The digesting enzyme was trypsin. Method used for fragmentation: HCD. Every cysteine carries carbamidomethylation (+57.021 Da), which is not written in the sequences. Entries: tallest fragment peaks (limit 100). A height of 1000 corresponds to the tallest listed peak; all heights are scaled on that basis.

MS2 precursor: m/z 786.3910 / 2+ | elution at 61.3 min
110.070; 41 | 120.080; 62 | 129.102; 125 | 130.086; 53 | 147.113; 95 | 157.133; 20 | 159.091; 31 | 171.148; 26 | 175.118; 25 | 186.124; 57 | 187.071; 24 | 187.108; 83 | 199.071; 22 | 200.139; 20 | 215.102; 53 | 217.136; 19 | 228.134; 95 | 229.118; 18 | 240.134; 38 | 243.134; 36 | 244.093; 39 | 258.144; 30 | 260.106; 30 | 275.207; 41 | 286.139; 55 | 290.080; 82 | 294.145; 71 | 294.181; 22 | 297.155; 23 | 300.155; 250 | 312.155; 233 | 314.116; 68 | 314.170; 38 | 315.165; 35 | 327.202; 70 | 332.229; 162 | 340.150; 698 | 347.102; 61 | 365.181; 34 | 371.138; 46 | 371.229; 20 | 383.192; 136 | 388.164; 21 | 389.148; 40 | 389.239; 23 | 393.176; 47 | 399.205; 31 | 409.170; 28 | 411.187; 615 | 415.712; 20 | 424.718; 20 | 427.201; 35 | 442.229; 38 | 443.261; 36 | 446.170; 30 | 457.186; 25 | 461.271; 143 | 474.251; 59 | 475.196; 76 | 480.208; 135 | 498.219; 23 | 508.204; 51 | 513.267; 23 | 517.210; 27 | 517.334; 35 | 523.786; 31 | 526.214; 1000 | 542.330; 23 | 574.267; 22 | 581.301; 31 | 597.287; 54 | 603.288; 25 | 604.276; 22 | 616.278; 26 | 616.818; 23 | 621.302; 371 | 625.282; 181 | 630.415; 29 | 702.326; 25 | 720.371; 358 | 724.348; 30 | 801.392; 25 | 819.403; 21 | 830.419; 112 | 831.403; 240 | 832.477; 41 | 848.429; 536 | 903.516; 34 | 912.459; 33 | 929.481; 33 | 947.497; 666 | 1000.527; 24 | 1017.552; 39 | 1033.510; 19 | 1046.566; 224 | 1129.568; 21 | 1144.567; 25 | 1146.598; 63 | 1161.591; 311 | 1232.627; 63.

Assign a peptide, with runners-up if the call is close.
(pyro)-QDLADVVQVCEGKK
Match probability: 99%

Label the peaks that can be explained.
- 129.102: y1-18
- 130.086: y1-17
- 147.113: y1
- 186.124: internal GK
- 187.071: internal AD
- 187.108: internal DV-28
- 199.071: a2
- 200.139: internal VQ-28
- 215.102: internal DV
- 228.134: internal VQ
- 229.118: internal DL
- 260.106: internal VC
- 275.207: y2
- 286.139: internal ADV
- 290.080: internal CE
- 297.155: internal EGK-18
- 300.155: internal DLA
- 312.155: a3
- 314.170: internal DVV
- 315.165: internal EGK
- 327.202: internal VVQ
- 332.229: y3
- 340.150: b3
- 347.102: internal CEG
- 371.138: internal VCE-18
- 383.192: a4
- 388.164: internal QVC
- 389.148: internal VCE
- 393.176: b4-18
- 411.187: b4
- 415.712: y7-18^2
- 424.718: y7^2
- 442.229: internal DVVQ
- 443.261: y4-18
- 446.170: internal VCEG
- 461.271: y4
- 474.251: y8^2
- 475.196: internal CEGK
- 498.219: a5
- 508.204: b5-18
- 517.210: internal QVCE
- 523.786: y9^2
- 526.214: b5
- 581.301: y10^2
- 597.287: a6
- 603.288: y5-18
- 604.276: y5-17
- 616.818: y11^2
- 621.302: y5
- 625.282: b6
- 720.371: y6
- 724.348: b7
- 830.419: y7-18
- 831.403: y7-17
- 848.429: y7
- 929.481: y8-18
- 947.497: y8
- 1046.566: y9
- 1144.567: y10-17
- 1161.591: y10
- 1232.627: y11

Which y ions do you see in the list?
y1, y2, y3, y4, y5, y6, y7, y8, y9, y10 and y11.

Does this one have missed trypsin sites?
The number of missed sites is 1: after K13.

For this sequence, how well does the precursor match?
Error in ppm: +0.9 (calculated m/z 786.3903).

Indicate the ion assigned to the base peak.
What appears at m/z 526.214 is b5, namely the first 5 residues (QDLAD), charge 1+.